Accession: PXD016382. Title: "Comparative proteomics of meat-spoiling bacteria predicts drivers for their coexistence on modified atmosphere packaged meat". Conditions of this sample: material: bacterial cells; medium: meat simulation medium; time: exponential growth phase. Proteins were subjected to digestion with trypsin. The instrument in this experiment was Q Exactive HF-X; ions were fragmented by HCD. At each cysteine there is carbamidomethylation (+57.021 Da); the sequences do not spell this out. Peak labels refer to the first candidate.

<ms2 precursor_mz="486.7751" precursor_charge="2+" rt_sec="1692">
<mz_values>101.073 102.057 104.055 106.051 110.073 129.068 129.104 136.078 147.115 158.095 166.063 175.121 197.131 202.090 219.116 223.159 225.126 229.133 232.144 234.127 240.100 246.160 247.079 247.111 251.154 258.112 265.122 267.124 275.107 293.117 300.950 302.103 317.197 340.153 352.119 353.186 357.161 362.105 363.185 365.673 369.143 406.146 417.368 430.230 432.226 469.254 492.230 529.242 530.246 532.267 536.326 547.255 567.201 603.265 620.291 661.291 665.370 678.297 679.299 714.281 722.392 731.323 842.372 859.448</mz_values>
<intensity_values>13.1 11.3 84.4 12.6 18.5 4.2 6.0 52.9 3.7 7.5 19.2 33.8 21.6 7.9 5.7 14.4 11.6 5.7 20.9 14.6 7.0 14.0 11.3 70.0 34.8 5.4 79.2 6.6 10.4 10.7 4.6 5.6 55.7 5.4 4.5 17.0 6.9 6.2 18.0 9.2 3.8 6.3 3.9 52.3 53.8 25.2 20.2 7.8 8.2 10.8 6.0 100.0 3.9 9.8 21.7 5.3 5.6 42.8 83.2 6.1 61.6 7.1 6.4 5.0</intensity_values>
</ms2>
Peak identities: 722.39 y6, 136.08 Imm-Y, 430.23 y7^2, 251.15 b2, 175.12 y1, 110.07 Imm-H, 353.19 y6-17^2, 223.16 a2, 102.06 Imm-E, 158.10 y1-17, 536.33 y4, 219.12 b4^2, 665.37 y5, 859.45 y7
Peptide call: LHGEVVYR
ID confidence: near certain, 99%
Mods: none; Chemical formula: C44H69N13O12; Monoisotopic mass: 971.5189 Da; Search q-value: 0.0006; Precursor neutral mass: 971.536 Da
Probable co-eluting peptide: EYMDDAAR (2+, m/z 485.71): 246.16 y2, 293.12 b2, 317.20 y3, 432.23 y4, 547.26 y5, 678.30 y6